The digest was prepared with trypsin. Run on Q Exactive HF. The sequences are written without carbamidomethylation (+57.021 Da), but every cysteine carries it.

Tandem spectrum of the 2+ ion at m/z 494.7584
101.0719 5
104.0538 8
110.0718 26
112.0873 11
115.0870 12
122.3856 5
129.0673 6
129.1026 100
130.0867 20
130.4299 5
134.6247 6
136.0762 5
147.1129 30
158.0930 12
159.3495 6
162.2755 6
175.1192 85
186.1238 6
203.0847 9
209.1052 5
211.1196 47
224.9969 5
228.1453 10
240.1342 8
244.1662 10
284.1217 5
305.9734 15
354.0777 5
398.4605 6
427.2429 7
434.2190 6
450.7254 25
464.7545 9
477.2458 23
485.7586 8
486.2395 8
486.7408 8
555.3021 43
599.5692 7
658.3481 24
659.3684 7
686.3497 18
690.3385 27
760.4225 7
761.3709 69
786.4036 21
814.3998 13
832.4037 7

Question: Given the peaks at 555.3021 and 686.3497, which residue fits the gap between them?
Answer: Gap of 131.0476 observed, consistent with residue mass 131.0405 for methionine (M).

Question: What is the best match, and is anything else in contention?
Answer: ARAGAQMQR
Confidence: 99%
Alternative assignments: none close

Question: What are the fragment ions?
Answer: 175.1192: y1; 434.2190: y3; 690.3385: y6; 761.3709: y7; 228.1453: b2; 427.2429: b5; 555.3021: b6; 686.3497: b7; 814.3998: b8; 158.0930: y1-NH3; 450.7254: y8-NH3 2+; 211.1196: b2-NH3; 658.3481: a7; 786.4036: a8; 485.7586: precursor-H2O 2+; 486.2395: precursor-NH3 2+; 129.0673: internal-AG; 101.0719: Q immonium; 104.0538: M immonium; 112.0873: R-NH3 immonium; 486.7408: precursor-NH3 2+ M+1

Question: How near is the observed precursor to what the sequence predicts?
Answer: Compared with the calculated m/z (494.7589), the error amounts to -1.0 ppm.